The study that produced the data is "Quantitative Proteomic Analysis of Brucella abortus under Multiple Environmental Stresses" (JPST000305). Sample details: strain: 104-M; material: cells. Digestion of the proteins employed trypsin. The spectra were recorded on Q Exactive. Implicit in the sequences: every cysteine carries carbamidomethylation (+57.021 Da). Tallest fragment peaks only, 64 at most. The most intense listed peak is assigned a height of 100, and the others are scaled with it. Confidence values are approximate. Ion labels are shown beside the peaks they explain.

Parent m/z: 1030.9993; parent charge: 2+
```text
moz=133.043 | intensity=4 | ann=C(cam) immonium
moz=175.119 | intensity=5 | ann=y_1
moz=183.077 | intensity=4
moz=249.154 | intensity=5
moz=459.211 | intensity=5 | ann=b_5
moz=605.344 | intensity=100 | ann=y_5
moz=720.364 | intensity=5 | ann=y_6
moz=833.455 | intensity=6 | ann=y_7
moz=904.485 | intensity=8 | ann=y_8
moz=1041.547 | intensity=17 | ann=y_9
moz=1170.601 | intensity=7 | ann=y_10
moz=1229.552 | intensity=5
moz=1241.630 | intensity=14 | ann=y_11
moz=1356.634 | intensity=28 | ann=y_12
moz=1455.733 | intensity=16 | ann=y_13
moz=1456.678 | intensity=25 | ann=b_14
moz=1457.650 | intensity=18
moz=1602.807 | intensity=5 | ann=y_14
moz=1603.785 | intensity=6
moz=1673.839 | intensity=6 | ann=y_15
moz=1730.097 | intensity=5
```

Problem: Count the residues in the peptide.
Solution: Its length is 19 residues.

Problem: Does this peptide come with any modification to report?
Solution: Nope.

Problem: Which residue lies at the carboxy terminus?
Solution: R, arginine.

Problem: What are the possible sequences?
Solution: GGICAFVDAEHALDPVYAR
Confidence: 99%

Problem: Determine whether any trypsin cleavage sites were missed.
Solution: Zero.

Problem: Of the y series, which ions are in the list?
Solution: y1, y5, y6, y7, y8, y9, y10, y11, y12, y13, y14 and y15.

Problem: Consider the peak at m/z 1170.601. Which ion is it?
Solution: The peak at m/z 1170.601 belongs to y_10, i.e. the last 10 residues (EHALDPVYAR), charge 1+.